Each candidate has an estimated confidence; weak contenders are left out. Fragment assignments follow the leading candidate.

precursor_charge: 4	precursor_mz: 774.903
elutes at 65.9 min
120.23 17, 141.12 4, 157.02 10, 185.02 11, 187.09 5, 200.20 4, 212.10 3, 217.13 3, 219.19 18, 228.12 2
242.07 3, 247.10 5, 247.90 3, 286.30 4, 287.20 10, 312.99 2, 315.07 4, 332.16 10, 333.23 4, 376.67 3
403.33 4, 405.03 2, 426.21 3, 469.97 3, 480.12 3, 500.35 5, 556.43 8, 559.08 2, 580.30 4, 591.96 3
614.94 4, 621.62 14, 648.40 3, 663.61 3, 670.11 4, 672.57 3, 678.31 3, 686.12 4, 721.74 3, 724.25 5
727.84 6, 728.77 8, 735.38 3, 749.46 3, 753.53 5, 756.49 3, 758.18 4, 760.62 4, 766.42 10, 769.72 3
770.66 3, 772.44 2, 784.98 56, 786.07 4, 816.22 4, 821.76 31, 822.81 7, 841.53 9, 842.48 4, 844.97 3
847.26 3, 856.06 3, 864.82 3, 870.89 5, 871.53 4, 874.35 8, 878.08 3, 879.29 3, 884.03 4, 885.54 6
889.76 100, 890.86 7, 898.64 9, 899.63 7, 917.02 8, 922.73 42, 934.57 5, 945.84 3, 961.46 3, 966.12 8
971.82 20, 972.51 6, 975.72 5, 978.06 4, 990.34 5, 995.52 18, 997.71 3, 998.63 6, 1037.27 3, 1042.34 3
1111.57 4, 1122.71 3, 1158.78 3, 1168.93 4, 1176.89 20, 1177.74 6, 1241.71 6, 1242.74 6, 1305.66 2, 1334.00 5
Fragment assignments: 841.53 = y8+, 898.64 = y9+, 997.71 = y10+, 1241.71 = y12+, 621.62 = y12++, 978.06 = y18++, 1176.89 = y22++, 784.98 = y22+++, 889.76 = y25+++, 922.73 = y26+++, 971.82 = y27+++, 995.52 = y28+++, 185.02 = b2+, 332.16 = b3+, 157.02 = a2+ or y1-H2O+, 821.76 = y23-H2O+++ or b24-H2O+++, 120.23 = immonium F, 1242.74 = y12+ 13C
Candidate peptides:
#1 IAFVGEQPGDQEDRQGKPFVGPAGQLLSR, probability 99%
PTMs: none
Monoisotopic mass: 3095.5788 Da
Neutral mass: 3095.583 Da

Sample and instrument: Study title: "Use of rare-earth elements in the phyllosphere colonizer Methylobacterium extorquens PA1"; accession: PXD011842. Species of origin: Methylorubrum extorquens PA1. The sample: strain: PA1; material: bacterial cells; setting: in planta (Arabidopsis thaliana phyllosphere). The digesting enzyme was trypsin. Fragmentation: HCD; instrument: Orbitrap Fusion. Expect fragment mass errors of up to 0.5 m/z.